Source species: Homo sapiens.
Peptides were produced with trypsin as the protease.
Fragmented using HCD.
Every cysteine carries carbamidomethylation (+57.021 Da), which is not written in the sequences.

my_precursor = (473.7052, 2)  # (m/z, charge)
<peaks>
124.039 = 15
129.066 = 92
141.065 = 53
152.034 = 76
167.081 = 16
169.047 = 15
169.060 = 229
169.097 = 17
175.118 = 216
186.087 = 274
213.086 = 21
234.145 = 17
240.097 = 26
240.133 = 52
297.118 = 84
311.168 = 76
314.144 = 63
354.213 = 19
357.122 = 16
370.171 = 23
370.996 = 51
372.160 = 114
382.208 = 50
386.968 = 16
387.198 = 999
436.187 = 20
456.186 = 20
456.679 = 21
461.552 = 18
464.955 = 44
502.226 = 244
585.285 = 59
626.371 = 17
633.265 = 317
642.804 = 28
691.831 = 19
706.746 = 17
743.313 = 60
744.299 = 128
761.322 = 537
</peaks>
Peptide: GQQMDPDR (almost certain, 99%)
Modified residues: none
Elemental formula: C36H59N13O15S
Observed mass: 945.396 Da
Assignments: 387.198: y3; 761.322: y6; 633.265: y5; 186.087: b2; 502.226: y4; 169.060: b2-NH3; 175.118: y1; 744.299: y6-NH3; 372.160: y6-H2O++; 297.118: b3-NH3; 314.144: b3; 743.313: y6-H2O; 370.171: y3-NH3; 213.086: internal-DP; 436.187: y7-H2O++